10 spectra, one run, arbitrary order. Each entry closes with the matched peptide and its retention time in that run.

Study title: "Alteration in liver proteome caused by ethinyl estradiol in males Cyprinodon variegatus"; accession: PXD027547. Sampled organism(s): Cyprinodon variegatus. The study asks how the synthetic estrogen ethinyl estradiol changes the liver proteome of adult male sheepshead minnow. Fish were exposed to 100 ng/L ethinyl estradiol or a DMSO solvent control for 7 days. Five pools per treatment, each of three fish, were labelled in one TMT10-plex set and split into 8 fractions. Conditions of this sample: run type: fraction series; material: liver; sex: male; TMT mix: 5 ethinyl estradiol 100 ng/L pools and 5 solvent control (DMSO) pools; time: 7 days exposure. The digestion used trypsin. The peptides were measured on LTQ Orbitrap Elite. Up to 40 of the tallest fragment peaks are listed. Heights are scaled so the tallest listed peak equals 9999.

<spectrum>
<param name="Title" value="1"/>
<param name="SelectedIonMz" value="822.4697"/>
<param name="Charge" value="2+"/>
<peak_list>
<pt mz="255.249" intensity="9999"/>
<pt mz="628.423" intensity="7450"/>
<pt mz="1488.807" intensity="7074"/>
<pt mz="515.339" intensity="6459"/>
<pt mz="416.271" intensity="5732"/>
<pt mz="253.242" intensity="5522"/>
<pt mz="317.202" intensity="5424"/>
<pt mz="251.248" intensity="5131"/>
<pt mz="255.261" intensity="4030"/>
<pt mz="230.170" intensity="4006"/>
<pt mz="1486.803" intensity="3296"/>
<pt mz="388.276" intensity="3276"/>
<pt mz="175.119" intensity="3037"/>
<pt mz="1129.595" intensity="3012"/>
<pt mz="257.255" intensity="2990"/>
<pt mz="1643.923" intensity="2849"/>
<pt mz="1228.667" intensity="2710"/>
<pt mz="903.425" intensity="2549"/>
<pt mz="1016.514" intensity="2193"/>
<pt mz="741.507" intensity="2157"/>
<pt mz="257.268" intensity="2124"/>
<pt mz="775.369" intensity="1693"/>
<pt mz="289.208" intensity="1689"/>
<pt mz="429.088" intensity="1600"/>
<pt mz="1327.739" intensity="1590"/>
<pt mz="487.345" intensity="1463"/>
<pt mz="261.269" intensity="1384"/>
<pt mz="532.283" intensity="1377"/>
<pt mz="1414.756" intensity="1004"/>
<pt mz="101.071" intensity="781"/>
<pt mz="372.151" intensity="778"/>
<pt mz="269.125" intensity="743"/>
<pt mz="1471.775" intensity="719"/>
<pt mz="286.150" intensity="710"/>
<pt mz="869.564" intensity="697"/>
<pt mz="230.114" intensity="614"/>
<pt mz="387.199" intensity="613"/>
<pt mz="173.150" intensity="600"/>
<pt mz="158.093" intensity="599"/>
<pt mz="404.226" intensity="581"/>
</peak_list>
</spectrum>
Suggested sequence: (+229.16)-SVVLLQGGEQTQR - 99%
Annotated peaks:
b4	628.423
b3	515.339
b2	416.271
b1	317.202
tag ion	230.170
a2	388.276
y1	175.119
y10	1129.595
p	1643.923
y11	1228.667
y8	903.425
y9	1016.514
b5	741.507
y7	775.369
a1	289.208
y12	1327.739
a3	487.345
y4	532.283
imm Q	101.071
internal QGGE	372.151
y2-NH3	286.150
b6	869.564
internal QT	230.114
y3-NH3	387.199
y1-NH3	158.093
y3	404.226
Eluted at 90.2 min

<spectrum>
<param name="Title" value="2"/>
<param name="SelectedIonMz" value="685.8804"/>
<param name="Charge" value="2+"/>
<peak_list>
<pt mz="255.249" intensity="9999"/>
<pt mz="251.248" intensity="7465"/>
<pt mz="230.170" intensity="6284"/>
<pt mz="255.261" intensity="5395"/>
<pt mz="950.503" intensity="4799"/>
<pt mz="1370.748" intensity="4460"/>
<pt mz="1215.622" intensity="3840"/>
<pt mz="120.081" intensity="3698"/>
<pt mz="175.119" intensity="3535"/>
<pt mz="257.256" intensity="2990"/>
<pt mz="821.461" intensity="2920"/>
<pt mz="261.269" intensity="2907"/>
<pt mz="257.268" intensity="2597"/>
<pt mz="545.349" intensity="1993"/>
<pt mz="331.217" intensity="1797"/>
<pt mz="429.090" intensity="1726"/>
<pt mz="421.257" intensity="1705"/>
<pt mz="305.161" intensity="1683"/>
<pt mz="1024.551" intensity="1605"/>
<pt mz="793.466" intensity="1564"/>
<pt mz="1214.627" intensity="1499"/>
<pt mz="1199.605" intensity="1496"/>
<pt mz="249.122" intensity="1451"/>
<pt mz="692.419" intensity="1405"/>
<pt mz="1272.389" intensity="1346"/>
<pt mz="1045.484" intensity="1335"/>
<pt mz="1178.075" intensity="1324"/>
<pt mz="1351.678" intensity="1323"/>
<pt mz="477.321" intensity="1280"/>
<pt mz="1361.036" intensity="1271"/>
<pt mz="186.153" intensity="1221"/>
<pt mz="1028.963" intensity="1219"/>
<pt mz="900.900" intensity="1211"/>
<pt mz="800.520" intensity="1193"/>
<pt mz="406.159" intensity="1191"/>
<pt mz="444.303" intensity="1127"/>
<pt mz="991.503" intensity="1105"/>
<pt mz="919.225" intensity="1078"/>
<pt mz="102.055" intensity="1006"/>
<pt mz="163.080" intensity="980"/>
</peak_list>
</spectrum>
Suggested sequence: (+229.16)-TLTFEEVFR - 99%
Annotated peaks:
tag ion	230.170
b6	950.503
p	1370.748
imm F	120.081
y1	175.119
b5	821.461
b3	545.349
b1	331.217
y3	421.257
y2-NH3	305.161
a5	793.466
b4	692.419
internal FEE	406.159
b2	444.303
imm E	102.055
Eluted at 140.5 min

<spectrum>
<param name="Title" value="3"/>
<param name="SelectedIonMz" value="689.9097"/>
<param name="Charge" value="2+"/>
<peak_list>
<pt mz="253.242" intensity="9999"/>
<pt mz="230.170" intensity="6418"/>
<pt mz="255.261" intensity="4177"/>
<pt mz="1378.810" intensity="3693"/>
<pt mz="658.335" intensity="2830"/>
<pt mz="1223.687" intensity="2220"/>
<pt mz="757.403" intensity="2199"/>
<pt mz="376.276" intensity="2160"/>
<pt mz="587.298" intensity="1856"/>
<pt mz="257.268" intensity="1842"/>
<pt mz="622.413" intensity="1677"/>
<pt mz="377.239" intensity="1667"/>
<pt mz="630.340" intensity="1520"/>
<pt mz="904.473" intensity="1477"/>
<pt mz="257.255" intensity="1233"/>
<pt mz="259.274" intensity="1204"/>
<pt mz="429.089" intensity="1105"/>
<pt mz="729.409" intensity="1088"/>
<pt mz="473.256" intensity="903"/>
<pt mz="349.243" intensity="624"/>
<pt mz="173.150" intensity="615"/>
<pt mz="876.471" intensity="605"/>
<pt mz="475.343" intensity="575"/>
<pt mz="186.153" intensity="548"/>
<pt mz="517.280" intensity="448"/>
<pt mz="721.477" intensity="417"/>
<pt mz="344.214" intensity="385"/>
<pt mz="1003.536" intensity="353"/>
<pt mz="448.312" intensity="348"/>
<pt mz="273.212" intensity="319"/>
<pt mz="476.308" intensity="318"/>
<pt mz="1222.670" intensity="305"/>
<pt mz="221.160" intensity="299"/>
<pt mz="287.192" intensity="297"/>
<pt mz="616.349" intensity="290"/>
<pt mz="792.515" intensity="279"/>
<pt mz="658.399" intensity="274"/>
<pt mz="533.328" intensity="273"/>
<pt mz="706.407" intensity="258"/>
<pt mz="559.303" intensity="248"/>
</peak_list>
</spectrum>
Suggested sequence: (+229.16)-GGENAVFVK(+229.16) - 99%
Annotated peaks:
tag ion	230.170
p	1378.810
b5	658.335
b6	757.403
y1	376.276
b4	587.298
y3	622.413
a5	630.340
b7	904.473
a6	729.409
b3	473.256
a7	876.471
y2	475.343
y4	721.477
b2	344.214
b8	1003.536
b1	287.192
y5	792.515
a4	559.303
Eluted at 88.2 min

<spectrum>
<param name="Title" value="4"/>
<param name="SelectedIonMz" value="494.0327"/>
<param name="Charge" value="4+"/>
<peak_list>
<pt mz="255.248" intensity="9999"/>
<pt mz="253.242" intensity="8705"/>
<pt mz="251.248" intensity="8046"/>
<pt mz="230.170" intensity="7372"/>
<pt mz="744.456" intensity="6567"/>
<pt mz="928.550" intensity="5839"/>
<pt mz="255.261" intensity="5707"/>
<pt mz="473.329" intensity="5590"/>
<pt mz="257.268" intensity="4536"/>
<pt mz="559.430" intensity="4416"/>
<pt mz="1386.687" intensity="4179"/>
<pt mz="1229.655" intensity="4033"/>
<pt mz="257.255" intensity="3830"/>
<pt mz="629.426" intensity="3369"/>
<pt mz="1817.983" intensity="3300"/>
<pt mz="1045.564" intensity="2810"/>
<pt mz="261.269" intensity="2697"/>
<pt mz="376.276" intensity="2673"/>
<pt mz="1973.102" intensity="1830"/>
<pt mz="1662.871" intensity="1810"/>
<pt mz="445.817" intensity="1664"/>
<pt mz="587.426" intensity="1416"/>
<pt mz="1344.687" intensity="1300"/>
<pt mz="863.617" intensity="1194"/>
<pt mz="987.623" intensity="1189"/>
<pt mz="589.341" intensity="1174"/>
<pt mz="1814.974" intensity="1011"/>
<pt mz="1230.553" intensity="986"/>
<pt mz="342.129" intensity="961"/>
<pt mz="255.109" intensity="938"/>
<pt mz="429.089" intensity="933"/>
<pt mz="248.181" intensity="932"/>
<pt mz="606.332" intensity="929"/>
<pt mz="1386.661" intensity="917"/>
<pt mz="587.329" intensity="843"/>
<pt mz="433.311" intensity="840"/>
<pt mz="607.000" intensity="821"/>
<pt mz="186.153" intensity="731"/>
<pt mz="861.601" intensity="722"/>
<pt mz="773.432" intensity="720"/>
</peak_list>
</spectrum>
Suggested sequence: (+229.16)-K(+229.16)PEDWDDRPK(+229.16) - 99%
Annotated peaks:
tag ion	230.170
y4	744.456
b4	928.550
y2	473.329
a1	559.430
y9	1386.687
b6	1229.655
y3	629.426
y6	1045.564
y1	376.276
p	1973.102
b1	587.426
b7	1344.687
internal PED	342.129
b6-H2O 2+	606.332
Eluted at 67.7 min

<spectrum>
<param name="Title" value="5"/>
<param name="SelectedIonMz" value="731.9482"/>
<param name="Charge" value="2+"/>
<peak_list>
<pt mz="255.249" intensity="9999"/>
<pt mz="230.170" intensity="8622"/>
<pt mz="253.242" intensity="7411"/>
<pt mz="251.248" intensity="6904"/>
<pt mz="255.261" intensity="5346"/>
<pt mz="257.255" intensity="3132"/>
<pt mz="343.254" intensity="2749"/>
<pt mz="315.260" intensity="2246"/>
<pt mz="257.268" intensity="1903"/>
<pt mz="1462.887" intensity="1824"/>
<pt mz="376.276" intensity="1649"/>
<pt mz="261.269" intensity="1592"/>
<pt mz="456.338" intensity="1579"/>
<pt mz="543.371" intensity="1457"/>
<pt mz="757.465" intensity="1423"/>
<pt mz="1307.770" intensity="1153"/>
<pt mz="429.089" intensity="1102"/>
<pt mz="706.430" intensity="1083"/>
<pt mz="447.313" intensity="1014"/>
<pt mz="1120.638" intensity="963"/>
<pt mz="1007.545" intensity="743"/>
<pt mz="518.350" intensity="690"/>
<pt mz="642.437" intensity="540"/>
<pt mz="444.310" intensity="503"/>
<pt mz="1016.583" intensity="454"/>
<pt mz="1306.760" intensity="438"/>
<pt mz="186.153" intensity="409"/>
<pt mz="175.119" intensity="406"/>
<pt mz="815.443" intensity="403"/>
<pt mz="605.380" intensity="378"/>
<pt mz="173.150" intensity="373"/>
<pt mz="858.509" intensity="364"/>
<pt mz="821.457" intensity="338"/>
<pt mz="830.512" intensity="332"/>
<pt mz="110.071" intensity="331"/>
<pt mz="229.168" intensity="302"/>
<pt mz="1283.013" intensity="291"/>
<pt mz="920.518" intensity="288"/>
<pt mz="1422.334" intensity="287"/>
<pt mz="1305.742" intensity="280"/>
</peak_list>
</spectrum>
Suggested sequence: (+229.16)-ILSVDTSAAK(+229.16) - 99%
Annotated peaks:
tag ion	230.170
b1	343.254
a1	315.260
p	1462.887
y1	376.276
b2	456.338
b3	543.371
b5	757.465
y5	706.430
y2	447.313
y9	1120.638
y3	518.350
b4	642.437
b8	1016.583
y4	605.380
b6	858.509
y6	821.457
a6	830.512
y7	920.518
Eluted at 105.2 min

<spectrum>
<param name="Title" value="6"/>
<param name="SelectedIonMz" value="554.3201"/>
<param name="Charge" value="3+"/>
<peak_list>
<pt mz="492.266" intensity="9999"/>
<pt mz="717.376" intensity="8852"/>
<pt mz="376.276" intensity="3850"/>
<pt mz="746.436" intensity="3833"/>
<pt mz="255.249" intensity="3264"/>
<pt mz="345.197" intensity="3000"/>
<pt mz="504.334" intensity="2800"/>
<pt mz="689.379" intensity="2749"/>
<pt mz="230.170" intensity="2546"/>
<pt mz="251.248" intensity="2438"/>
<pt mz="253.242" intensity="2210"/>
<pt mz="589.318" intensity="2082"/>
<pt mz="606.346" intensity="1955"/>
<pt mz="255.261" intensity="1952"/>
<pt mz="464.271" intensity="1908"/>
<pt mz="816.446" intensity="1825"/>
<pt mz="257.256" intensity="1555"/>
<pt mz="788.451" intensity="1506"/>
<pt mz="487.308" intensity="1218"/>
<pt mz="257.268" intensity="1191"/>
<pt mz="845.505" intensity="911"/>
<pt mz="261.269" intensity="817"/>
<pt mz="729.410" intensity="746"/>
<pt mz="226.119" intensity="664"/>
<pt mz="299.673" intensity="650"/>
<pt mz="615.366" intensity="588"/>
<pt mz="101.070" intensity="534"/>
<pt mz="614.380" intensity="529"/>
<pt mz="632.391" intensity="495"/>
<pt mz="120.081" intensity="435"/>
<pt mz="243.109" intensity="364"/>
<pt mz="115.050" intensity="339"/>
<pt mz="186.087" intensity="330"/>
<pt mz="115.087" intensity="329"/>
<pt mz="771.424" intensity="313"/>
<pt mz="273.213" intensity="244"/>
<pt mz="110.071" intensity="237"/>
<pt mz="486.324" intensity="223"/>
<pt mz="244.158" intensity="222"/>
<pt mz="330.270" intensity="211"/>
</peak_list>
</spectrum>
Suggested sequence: (+229.16)-DFPQVVGGQQK(+229.16) - 99%
Annotated peaks:
b2	492.266
b4	717.376
y1	376.276
y5	746.436
b1	345.197
y2	504.334
a4	689.379
tag ion	230.170
b3	589.318
a2	464.271
b5	816.446
a5	788.451
y2-NH3	487.308
y6	845.505
y5-NH3	729.410
internal PQ	226.119
y3-NH3	615.366
imm Q	101.070
y3-H2O	614.380
y3	632.391
imm F	120.081
internal GGQ	243.109
internal GG	115.050
internal GQ	186.087
y2-H2O	486.324
y2-NH3 2+	244.158
Eluted at 99.7 min

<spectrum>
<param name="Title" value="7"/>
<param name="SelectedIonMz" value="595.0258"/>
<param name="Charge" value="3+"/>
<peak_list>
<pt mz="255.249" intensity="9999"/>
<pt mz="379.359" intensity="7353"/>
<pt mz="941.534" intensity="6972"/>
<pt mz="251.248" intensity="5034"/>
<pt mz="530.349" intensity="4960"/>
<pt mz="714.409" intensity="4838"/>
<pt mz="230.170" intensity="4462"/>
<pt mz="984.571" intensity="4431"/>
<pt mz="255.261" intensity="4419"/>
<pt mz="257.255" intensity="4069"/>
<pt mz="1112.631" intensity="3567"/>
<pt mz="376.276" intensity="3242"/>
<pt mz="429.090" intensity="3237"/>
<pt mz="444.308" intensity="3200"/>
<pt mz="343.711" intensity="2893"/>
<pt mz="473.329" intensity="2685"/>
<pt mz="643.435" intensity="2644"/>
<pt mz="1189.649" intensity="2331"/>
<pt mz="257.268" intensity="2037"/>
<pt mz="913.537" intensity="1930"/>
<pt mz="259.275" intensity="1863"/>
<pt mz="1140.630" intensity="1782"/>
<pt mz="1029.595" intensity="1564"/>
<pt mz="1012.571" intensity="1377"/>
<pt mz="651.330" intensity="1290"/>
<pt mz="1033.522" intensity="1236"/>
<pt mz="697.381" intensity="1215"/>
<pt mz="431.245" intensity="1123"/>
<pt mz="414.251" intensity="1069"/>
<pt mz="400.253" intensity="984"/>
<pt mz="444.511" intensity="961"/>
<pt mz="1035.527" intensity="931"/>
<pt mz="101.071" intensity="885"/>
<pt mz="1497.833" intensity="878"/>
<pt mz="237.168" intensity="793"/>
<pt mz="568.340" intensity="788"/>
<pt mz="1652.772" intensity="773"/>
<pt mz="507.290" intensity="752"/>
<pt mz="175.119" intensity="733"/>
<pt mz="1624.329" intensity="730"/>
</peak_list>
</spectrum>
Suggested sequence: (+229.16)-RAQELNAQLGPK(+229.16) - 99%
Annotated peaks:
b6	941.534
y3	530.349
b4	714.409
tag ion	230.170
a8	1112.631
y1	376.276
y2	473.329
y4	643.435
a6	913.537
b8	1140.630
b7	1012.571
b4-NH3	697.381
b5 2+	414.251
imm Q	101.071
y2 2+	237.168
b3-NH3	568.340
Eluted at 70.0 min

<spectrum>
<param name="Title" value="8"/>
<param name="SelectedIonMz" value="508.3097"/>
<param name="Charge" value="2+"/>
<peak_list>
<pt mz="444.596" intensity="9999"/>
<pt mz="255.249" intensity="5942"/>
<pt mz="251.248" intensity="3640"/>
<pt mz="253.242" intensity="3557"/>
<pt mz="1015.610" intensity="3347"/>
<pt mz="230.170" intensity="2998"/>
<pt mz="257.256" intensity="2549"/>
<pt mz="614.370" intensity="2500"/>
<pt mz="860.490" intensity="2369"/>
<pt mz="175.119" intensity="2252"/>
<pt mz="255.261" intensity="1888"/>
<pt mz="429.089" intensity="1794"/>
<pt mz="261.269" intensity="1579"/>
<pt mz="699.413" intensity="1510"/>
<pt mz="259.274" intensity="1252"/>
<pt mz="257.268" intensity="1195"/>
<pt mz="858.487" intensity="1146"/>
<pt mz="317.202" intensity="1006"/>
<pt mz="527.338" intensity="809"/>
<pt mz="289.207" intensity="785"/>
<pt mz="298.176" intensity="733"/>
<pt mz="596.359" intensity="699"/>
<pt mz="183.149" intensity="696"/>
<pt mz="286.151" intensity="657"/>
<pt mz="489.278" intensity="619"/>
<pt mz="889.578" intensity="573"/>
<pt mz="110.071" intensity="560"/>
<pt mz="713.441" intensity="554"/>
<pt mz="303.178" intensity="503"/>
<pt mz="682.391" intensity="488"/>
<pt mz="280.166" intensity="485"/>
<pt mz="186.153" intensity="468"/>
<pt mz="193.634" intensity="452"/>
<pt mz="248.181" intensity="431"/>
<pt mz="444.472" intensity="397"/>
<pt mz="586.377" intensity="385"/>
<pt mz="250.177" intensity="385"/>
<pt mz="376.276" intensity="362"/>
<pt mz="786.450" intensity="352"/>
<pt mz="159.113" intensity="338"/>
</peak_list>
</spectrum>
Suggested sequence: (+229.16)-SPISVQR - 98%
Annotated peaks:
p	1015.610
tag ion	230.170
b4	614.370
y1	175.119
y6	699.413
b1	317.202
b3	527.338
a1	289.207
b4-H2O	596.359
y2-NH3	286.151
y4	489.278
b5	713.441
y2	303.178
y6-NH3	682.391
a4	586.377
Eluted at 60.8 min

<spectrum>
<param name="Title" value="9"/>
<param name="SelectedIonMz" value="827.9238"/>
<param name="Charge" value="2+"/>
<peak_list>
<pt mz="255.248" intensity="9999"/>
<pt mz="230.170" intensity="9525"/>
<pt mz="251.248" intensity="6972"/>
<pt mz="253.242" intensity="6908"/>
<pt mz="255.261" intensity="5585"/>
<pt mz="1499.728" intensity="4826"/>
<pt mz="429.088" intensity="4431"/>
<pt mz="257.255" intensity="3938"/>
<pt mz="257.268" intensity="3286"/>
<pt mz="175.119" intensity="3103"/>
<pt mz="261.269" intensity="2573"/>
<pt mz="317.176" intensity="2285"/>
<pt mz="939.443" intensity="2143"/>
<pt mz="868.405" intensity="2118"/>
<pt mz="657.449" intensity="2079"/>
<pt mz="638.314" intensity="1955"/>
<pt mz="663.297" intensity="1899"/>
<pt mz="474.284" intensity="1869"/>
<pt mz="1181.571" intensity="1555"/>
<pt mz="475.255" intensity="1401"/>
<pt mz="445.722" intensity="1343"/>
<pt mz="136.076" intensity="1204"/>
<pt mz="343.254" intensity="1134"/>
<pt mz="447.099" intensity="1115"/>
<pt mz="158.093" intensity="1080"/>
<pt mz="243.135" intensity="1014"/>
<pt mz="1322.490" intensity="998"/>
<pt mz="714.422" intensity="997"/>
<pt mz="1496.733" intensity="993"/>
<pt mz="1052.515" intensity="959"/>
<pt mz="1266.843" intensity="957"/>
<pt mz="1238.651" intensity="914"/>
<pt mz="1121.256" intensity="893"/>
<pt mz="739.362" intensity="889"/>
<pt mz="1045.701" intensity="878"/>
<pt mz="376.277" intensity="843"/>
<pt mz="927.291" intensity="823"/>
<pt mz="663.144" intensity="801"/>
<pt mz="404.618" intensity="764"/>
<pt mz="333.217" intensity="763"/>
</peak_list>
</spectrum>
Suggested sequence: (+229.16)-MNYTEAIEWLR - 90%
Annotated peaks:
tag ion	230.170
y1	175.119
b6	939.443
b5	868.405
b3	638.314
y3	474.284
b8	1181.571
b2	475.255
imm Y	136.076
y1-NH3	158.093
b7	1052.515
b4	739.362
a1	333.217
Eluted at 157.1 min

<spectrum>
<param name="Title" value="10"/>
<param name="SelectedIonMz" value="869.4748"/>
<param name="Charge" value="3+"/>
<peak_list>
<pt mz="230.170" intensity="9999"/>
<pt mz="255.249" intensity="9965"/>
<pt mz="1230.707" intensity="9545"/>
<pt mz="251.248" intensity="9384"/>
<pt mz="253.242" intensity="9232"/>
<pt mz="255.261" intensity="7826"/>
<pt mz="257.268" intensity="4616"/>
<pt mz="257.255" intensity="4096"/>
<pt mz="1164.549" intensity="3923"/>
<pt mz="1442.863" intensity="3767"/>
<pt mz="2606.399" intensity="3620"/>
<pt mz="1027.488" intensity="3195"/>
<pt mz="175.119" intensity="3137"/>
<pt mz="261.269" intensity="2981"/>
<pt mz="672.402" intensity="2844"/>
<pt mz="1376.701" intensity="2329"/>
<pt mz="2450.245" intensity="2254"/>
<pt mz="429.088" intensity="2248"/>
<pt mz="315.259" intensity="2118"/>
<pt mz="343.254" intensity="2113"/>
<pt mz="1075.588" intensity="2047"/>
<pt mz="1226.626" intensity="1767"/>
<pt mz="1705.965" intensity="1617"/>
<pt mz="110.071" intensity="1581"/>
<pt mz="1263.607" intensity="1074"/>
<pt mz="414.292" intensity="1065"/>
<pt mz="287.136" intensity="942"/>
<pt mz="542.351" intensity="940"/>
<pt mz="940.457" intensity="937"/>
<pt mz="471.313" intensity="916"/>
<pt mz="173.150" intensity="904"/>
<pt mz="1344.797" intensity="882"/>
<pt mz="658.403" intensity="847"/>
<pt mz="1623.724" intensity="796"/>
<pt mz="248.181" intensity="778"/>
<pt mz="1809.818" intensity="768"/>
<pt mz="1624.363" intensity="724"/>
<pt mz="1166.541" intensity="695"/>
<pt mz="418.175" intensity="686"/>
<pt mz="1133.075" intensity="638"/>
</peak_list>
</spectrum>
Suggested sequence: (+229.16)-IAGASEK(+229.16)DIVHSGLAYTMER - 99%
Annotated peaks:
tag ion	230.170
b8	1230.707
y10	1164.549
b10	1442.863
p	2606.399
y9	1027.488
y1	175.119
b9 2+	672.402
y12	1376.701
a1	315.259
b1	343.254
b13-H2O	1705.965
imm H	110.071
y11	1263.607
b2	414.292
y2-NH3	287.136
b4	542.351
y8	940.457
b3	471.313
y3-NH3	418.175
Eluted at 113.1 min